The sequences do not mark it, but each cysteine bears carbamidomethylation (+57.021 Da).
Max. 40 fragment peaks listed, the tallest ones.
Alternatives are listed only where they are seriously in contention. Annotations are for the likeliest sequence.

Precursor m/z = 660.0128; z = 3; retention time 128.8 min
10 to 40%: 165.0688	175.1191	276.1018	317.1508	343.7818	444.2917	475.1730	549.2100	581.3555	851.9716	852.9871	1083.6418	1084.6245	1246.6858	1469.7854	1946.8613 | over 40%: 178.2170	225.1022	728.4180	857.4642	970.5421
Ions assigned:
y_1 +R: 175.1191
y_4 +GLV: 444.2917
y_5 +H: 581.3555
y_6 +F: 728.4180
y_7 +E: 857.4642
y_8 +L: 970.5421
y_9 +L: 1083.6418
y_10 +Y: 1246.6858
y_15++: 851.9716
b_2 +M[Oxidation]Q: 276.1018
Proposed sequence: M[Oxidation]QSGLQAYLLEFHGLVR
Est. probability: 99%
Modified residues: oxidation on M1
Formula: C89H140N24O25S
Calculated mass: 1977.0142 Da
Precursor error: +1.2 ppm
Bonds covered: 9 of 16
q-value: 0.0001
Observed mass: 1977.017 Da
Order not fixed by the main ion series: M1-Q2, S3-A7, G14-V16

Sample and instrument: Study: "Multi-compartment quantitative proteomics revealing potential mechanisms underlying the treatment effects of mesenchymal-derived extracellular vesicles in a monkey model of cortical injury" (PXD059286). The sample under study is from Macaca mulatta. Experimental condition: material: depleted plasma; health: cortical injury of primary motor cortex; time: 14 days after injury (before second infusion). Digestion of the proteins employed trypsin. MS/MS on Orbitrap Fusion Lumos, fragmentation by HCD.